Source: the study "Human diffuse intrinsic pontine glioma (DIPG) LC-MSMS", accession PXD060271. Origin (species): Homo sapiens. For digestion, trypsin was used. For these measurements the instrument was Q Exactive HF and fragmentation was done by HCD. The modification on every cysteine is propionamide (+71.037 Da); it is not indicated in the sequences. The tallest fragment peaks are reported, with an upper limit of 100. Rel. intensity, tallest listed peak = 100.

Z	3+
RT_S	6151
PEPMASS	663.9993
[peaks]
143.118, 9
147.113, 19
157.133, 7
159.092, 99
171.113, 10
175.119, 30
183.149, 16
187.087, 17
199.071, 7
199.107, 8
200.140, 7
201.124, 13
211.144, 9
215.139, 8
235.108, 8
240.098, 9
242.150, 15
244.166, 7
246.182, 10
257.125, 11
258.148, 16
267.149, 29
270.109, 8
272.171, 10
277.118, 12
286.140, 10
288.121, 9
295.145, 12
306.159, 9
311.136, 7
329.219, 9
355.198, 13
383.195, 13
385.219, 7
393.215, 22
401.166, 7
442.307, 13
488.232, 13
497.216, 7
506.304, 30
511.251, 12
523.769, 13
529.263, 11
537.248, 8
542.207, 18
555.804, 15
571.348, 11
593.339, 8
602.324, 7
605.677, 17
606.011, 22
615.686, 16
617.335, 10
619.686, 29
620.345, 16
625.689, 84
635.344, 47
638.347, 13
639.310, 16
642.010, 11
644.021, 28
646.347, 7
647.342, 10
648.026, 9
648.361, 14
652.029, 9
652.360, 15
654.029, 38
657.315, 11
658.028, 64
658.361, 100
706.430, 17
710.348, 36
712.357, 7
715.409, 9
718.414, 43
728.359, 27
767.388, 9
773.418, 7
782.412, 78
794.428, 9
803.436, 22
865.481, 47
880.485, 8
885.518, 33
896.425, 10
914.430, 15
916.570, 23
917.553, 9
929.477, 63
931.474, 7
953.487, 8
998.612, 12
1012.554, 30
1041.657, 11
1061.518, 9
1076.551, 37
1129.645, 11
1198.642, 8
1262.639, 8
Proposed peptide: ESALQQAWFFFELM[+15.9949]VK
Posterior probability: 99%
Alternative assignments: none
PTMs: oxidation on M14 | Molecular formula: C95H136N20O25S | Calculated mass: 1988.9706 Da | Intensity explained: 40% | Bonds covered: 12 of 15 | Protein: Dedicator of cytokinesis protein 7 (DOCK7, Q96N67) | Location: 1002-1017 | Organism: Homo sapiens
Interpreted peaks:
y1+ 147.113
imm. W 159.092
b2-H2O+ 199.071
y2+ 246.182
b3-H2O+ 270.109
b3+ 288.121
y3-CH4SO+ 329.219
b4-H2O+ 383.195
y3+ 393.215
y4+ 506.304
b5-H2O+ 511.251
b5+ 529.263
y5-CH4SO+ 571.348
y5-H2O+ 617.335
y5+ 635.344
b6-H2O+ 639.310
b6+ 657.315
b7-H2O+ 710.348
y6-CH4SO+ 718.414
b7+ 728.359
y6+ 782.412
y7-CH4SO+ 865.481
b8-H2O+ 896.425
b8+ 914.430
y7+ 929.477
y8-CH4SO+ 1012.554
b9+ 1061.518
y8+ 1076.551
y9+ 1262.639